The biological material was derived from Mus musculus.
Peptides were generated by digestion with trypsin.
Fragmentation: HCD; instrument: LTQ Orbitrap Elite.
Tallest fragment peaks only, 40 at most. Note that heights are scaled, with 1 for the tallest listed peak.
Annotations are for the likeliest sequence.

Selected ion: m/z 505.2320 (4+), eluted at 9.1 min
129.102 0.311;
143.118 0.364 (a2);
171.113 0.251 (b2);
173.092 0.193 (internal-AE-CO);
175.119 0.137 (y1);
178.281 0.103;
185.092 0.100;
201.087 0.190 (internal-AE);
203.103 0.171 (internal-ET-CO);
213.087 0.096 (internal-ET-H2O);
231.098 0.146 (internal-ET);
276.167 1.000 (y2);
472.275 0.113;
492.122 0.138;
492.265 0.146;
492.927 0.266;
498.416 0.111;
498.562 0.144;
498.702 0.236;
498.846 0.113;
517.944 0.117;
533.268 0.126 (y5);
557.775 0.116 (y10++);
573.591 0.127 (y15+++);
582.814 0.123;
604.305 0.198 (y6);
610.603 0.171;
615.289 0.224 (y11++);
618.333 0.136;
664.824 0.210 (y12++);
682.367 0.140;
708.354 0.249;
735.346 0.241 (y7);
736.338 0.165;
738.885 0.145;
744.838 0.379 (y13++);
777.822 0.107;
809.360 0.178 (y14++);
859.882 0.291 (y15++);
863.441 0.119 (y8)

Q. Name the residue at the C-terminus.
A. Arginine, symbol R.

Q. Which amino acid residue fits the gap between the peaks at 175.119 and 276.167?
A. Subtraction gives 101.048, which matches the residue mass of threonine (T) (101.048).

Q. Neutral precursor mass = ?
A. 2016.899 Da, where the mass equals 4 times (m/z − 1.00728).

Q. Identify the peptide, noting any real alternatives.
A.
* VAETEC[Carbamidomethyl]VDNHKMAAADTR | near certain